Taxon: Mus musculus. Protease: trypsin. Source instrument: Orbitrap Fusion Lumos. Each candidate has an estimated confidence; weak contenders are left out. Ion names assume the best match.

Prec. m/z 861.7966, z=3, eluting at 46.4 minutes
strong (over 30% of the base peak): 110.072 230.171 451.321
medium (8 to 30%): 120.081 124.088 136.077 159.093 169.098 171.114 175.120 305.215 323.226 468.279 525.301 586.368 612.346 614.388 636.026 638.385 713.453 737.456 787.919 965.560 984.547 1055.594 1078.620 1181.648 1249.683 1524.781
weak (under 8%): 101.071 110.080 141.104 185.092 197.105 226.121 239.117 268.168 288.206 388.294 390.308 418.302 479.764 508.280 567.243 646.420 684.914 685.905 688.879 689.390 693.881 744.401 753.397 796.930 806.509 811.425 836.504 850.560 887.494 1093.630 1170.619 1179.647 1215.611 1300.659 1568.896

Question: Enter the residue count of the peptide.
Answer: The peptide has 18 residues.

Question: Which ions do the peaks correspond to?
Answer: 451.32 is y1 +K(tmtpro), 614.39 is y2 +Y, 713.45 is y3 +V, 1179.65 is y7, 468.28 is b1 +(tmtpro)-Y, 525.30 is b2 +G, 638.39 is b3 +I, 737.46 is b4 +V, 965.56 is b6 +LD, 1093.63 is b8 +AG, 753.40 is b12^2, 796.93 is b13^2 +S, 1249.68 is b10-H2O, 693.88 is b11-H2O^2, 744.40 is b12-H2O^2, 787.92 is b13-H2O^2, 171.11 is internal-GI, 110.07 is H immonium, 120.08 is F immonium, 136.08 is Y immonium, 305.22 is tag ion

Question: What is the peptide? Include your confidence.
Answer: (tmtpro)-YGIVLDAGSSHTSMFVYK(tmtpro) [0.90]

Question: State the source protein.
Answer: Ectonucleoside triphosphate diphosphohydrolase 2 (Entpd2, O55026), residues 40 to 57.

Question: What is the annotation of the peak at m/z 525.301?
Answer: Assignment for m/z 525.301: b2, i.e. the first 2 residues (YG), charge 1+.

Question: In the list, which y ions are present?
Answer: y1, y2, y3 and y7.